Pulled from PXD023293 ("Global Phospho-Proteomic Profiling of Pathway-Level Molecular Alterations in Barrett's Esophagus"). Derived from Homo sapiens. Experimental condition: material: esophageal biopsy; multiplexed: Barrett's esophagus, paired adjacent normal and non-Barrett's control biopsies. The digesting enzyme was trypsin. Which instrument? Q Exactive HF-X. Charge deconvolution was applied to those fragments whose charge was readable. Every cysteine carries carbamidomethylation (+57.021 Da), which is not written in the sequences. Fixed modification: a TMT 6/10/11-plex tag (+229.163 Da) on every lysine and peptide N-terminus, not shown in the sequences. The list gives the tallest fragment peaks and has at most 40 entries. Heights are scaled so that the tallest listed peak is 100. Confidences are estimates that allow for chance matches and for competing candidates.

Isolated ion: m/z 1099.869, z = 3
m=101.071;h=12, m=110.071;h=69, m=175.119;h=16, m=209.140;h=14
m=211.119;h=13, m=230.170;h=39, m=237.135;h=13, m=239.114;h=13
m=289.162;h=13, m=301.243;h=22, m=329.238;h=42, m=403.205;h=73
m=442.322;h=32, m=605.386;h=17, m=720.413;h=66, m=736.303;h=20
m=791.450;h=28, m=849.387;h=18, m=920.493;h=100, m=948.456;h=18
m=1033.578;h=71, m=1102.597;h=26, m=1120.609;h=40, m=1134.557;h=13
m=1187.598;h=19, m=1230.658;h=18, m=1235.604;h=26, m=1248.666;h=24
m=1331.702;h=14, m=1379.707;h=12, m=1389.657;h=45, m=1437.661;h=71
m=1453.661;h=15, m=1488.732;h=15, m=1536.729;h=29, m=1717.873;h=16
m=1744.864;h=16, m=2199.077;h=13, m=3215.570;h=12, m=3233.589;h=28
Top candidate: VLYDAELSQM[+15.9949]QTHVSDTSVVLSMDNNR (confidence 85%) / VLYDAELSQMQTH[+15.9949]VSDTSVVLSMDNNR (confidence 10%)
The peaks do not settle the modification site.
Theoretical neutral mass: 3296.5856 Da | Explained intensity: 84% | Bonds covered: 19 of 26 | Protein's organism: Homo sapiens | Order not shown by the fragments: M10-H13, S15-D16, S18-V19, S22-D24
Fragment ions (best match): 101.071 (imm Q), 110.071 (imm H), 175.119 (y1), 209.140 (internal-HV-CO), 211.119 (internal-TH-CO), 230.170 (intact tag), 237.135 (internal-HV), 239.114 (internal-TH), 289.162 (y2), 301.243 (a1), 329.238 (b1), 403.205 (y3), 442.322 (b2), 605.386 (b3), 720.413 (b4), 736.303 (y6), 791.450 (b5), 849.387 (y7), 920.493 (b6), 948.456 (y8), 1033.578 (b7), 1102.597 (b8-H2O), 1120.609 (b8), 1134.557 (y10), 1230.658 (b9-H2O), 1235.604 (y11), 1248.666 (b9), 1331.702 (b10-CH4SO), 1437.661 (y13), 1536.729 (y14)